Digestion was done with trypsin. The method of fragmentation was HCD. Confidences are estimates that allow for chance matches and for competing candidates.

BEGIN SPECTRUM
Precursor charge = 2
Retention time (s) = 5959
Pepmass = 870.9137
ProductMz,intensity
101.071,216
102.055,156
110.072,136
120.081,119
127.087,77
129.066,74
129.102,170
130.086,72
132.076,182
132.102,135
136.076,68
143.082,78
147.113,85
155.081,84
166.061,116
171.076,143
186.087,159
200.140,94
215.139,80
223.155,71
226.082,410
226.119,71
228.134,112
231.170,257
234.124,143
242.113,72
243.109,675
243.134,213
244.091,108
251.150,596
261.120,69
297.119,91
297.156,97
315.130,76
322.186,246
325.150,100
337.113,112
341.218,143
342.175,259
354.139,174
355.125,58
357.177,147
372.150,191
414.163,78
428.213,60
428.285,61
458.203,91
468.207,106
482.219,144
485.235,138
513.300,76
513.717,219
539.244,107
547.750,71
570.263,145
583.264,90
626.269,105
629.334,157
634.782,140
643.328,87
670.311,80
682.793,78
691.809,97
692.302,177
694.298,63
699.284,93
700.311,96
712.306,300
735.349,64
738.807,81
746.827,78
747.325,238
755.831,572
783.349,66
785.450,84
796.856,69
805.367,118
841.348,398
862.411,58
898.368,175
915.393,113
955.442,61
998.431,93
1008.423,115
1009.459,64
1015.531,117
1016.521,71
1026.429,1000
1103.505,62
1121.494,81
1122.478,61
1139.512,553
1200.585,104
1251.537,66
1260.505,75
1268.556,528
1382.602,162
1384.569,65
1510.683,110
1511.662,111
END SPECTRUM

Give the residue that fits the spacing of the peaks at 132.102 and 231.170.
They sit 99.068 apart, and that matches valine (V) (residue mass 99.068).

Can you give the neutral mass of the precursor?
That works out to 1739.813 Da: (m/z − 1.00728) × 2.

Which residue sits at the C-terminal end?
Leucine or isoleucine (L/I)

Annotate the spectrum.
132.102 -> y1 +I; 231.170 -> y2 +V; 251.150 -> b2 +LH; 322.186 -> b3 +A; 482.219 -> b4 +C[Carbamidomethyl]; 583.264 -> b5 +T; 712.306 -> b6 +E; 841.348 -> b7 +E; 898.368 -> b8 +G; 1026.429 -> b9 +Q; 513.717 -> b9^2; 1139.512 -> b10 +L; 570.263 -> b10^2; 1268.556 -> b11 +E; 634.782 -> b11^2; 1382.602 -> b12 +N; 691.809 -> b12^2; 755.831 -> b13^2 +Q; 805.367 -> b14^2 +V; 341.218 -> y3-18; 694.298 -> b6-18; 1008.423 -> b9-18; 1121.494 -> b10-18; 1122.478 -> b10-17; 1251.537 -> b11-17; 626.269 -> b11-17^2; 682.793 -> b12-18^2; 746.827 -> b13-18^2; 747.325 -> b13-17^2; 796.856 -> b14-17^2; 223.155 -> a2; 998.431 -> a9; 186.087 -> internal-GQ; 200.140 -> internal-QV-28; 215.139 -> internal-LE-28; 226.082 -> internal-EN-18; 228.134 -> internal-QV; 243.109 -> internal-NQ; 243.134 -> internal-LE; 244.091 -> internal-EN; 297.119 -> internal-EGQ-18; 315.130 -> internal-EGQ; 342.175 -> internal-NQV; 354.139 -> internal-ENQ-18; 357.177 -> internal-LEN; 372.150 -> internal-ENQ; 428.213 -> internal-EGQL; 485.235 -> internal-QLEN; 101.071 -> immonium Q; 102.055 -> immonium E; 110.072 -> immonium H

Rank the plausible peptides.
LHAC[Carbamidomethyl]TEEGQLENQVI
Conf.: 99%
Also possible: none found